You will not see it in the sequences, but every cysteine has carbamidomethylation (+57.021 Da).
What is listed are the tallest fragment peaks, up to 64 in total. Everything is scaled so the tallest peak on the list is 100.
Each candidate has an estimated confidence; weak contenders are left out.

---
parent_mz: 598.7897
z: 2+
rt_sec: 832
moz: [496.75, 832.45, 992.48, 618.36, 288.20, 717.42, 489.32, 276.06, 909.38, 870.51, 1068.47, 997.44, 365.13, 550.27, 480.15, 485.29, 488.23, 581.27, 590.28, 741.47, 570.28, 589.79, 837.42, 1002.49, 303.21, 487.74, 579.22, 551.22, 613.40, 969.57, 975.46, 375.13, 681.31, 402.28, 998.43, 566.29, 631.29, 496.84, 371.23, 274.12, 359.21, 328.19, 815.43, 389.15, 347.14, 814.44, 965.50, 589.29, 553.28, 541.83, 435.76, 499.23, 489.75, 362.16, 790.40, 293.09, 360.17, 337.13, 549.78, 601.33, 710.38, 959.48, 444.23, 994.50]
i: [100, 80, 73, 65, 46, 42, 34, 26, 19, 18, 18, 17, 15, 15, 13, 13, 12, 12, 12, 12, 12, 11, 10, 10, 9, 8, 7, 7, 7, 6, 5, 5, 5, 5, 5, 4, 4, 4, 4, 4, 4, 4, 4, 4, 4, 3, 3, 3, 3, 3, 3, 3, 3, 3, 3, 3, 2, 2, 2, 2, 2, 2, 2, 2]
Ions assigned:
int CD 276.06
y2 303.21
a3 337.13
y6 2+ 359.21
b3 365.13
int CDV 375.13
y3 402.28
b4 480.15
y8-H2O 2+ 487.74
y8-NH3 2+ 488.23
y4 489.32
y8 2+ 496.75
y9 2+ 570.28
b5 579.22
prec-H2O 2+ 589.79
prec-NH3 2+ 590.28
y5-NH3 601.33
y5 618.36
y6 717.42
y7-H2O 814.44
y7-NH3 815.43
y7 832.45
y8-NH3 975.46
y8 992.48
Peptide call: GFCDVESVKR, probability 0.99
Modified residues: only the fixed ones
Mass error: -0.6 ppm
Intensity explained: 65%
Bonds covered: 8 of 9
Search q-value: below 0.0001
Protein's organism: Myxococcus xanthus
Measured neutral mass: 1195.565 Da
Order not shown by the fragments: K9-R10

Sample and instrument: The biological source of the sample is Myxococcus xanthus DK 1622. Sample details: strain: DK1622 background; material: cells. The protein sample was treated with trypsin for digestion. Mass spectrometer: Orbitrap Exploris 480. Fragmentation method: HCD.